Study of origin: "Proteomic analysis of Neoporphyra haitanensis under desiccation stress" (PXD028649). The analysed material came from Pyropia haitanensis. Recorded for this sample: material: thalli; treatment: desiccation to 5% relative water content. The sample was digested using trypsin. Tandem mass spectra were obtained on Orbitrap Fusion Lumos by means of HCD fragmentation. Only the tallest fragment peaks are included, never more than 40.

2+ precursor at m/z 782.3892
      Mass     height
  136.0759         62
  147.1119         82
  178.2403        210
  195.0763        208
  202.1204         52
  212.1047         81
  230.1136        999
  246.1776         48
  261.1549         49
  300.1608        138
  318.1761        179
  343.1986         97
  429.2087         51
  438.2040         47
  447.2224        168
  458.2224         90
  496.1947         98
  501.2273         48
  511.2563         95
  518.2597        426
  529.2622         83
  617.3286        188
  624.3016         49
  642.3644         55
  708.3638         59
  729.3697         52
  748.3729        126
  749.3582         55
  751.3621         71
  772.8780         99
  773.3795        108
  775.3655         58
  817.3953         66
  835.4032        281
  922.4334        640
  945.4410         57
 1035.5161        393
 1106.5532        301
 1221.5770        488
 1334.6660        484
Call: TQLDALSSMVAEGNK (very high)
Mods: none; Calculated monoisotopic mass: 1562.7610 Da; Matched intensity: 81%; Backbone bonds with an ion: 13 of 14; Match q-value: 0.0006; Neutral mass: 1562.764 Da; Peptide ends: one end was not made by the enzyme; Order not fixed by the main ion series: T1-Q2
Annotated peaks: y1 147.1119; a2 202.1204; b2-H2O 212.1047; b2 230.1136; y2 261.1549; y3 318.1761; b3 343.1986; y4-H2O 429.2087; y4 447.2224; b4 458.2224; y5-NH3 501.2273; b5-H2O 511.2563; y5 518.2597; b5 529.2622; y6 617.3286; b7 729.3697; y7 748.3729; prec-H2O++ 773.3795; y8-H2O 817.3953; y8 835.4032; y9 922.4334; y10 1035.5161; y11 1106.5532; y12 1221.5770; y13 1334.6660